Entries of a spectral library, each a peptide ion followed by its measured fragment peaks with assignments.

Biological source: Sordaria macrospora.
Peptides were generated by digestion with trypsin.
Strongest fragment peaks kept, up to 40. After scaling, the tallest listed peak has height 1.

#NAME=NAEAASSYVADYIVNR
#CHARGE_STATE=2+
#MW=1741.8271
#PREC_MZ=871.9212
m/z (Th)	intensity	assignment
136.076	0.23	Imm-Y
158.092	0.22	a2+
186.087	0.62	b2+
201.123	0.17
247.129	0.24
272.125	0.13	internal-AEA
282.180	0.16
299.138	0.28
315.129	0.55	b3+
327.133	0.60
341.146	0.14
346.175	0.41
369.139	0.13	b4-NH3+
386.167	0.28	b4+
388.230	0.20	y3+
426.202	0.31
445.245	0.18
457.206	0.15	b5+
501.316	0.14	y4+
509.241	1.00
527.253	0.34
535.289	0.13
598.324	0.14
608.308	0.46
626.317	0.15
664.379	0.53	y5+
779.405	0.25	y6+
850.439	0.60	y7+
949.508	0.51	y8+
1112.573	0.42	y9+
1180.657	0.15
1199.612	0.21	y10+
1200.608	0.68
1208.648	0.14
1286.636	0.66	y11+
1287.639	0.77	y11+ iso1
1357.666	0.19	y12+
1358.677	0.82
1429.715	0.65
1558.734	0.15
Confidence in the match: 99%

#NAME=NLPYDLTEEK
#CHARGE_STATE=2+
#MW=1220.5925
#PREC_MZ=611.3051
m/z (Th)	intensity	assignment
86.094	0.51	Imm-L/I
102.055	0.08	Imm-E
110.072	0.11
120.081	1.00
129.102	0.21	y1-H2O+
130.086	0.08	y1-NH3+
136.076	0.47	Imm-Y
147.113	0.14	y1+
155.118	0.08
173.128	0.10
175.119	0.08
183.112	0.16
200.139	0.77	a2+
201.123	0.05
205.064	0.08
215.138	0.04	internal-LT
228.134	0.13	b2+
233.129	0.12
233.165	0.09
240.133	0.05
267.109	0.05
267.149	0.13
276.154	0.05	y2+
301.820	0.12
338.183	0.06
376.151	0.12	internal-PYD
474.256	0.06
489.234	0.05	internal-LPYD
497.738	0.22	y8++
506.242	0.08	y4+
522.268	0.07
537.268	0.06
619.329	0.06	y5+
621.332	0.16
734.351	0.18	y6+
803.422	0.10
897.415	0.20	y7+
904.478	0.06
976.439	0.05
994.470	0.56	y8+
Confidence in the match: 99%

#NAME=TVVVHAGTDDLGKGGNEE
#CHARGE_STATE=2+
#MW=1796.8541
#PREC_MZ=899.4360
m/z (Th)	intensity	assignment
129.102	0.21
173.128	0.35	a2+
201.123	0.75	b2+
209.103	0.14	internal-HA
237.134	0.17	internal-VH
255.170	0.09
259.092	0.08	y2-H2O+
300.191	0.94	b3+
308.170	0.08	internal-VHA
358.135	0.13	internal-GGNE
371.239	0.10
399.261	0.15	b4+
508.326	0.27	a5+
518.306	0.08	b5-H2O+
536.319	0.48	b5+
589.340	0.08	b6-H2O+
597.225	0.09
607.357	0.45	b6+
633.284	0.23	y6+
690.304	0.37	y7+
700.309	0.29	y14++
749.839	0.09	y15++
803.393	0.40	y8+
880.444	0.15	b9+
895.425	0.12
918.422	0.19	y9+
995.479	0.34	b10+
1033.441	0.11	y10+
1108.568	0.27	b11+
1134.466	0.15
1165.586	0.20	b12+
1182.608	0.09
1191.512	1.00	y12+
1244.532	0.08	y13-H2O+
1262.550	1.00	y13+
1293.676	0.23	b13+
1381.574	0.12
1399.610	0.84	y14+
1498.668	0.18	y15+
1597.727	0.10
Confidence in the match: 99%

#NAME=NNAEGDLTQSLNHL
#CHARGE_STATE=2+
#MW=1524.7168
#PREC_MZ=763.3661
m/z (Th)	intensity	assignment
110.071	0.15	Imm-H
171.076	0.26
175.119	0.17
184.071	0.22
189.087	0.20
212.066	0.38	b2-NH3+
217.082	0.76
229.093	1.00	b2+
269.160	0.22	y2+
283.104	0.36	b3-NH3+
300.129	0.74	b3+
318.127	0.19
341.219	0.13
383.202	0.23	y3+
387.149	0.12
438.269	0.24
458.187	0.18
534.306	0.34
583.318	0.33	y5+
585.336	0.12
649.334	0.57
678.324	0.18
769.449	0.13
812.425	0.47	y7+
833.445	0.42
885.477	0.31
925.503	0.32	y8+
948.467	0.26
949.492	0.48
986.540	0.55
1040.522	0.13	y9+
1049.517	0.30
1050.531	0.84
1057.567	0.20
1097.557	0.73	y10+
1121.571	0.38
1144.605	0.21
1208.604	0.54	y11-H2O+
1226.594	0.45	y11+
1297.620	0.32	y12+
Confidence in the match: 99%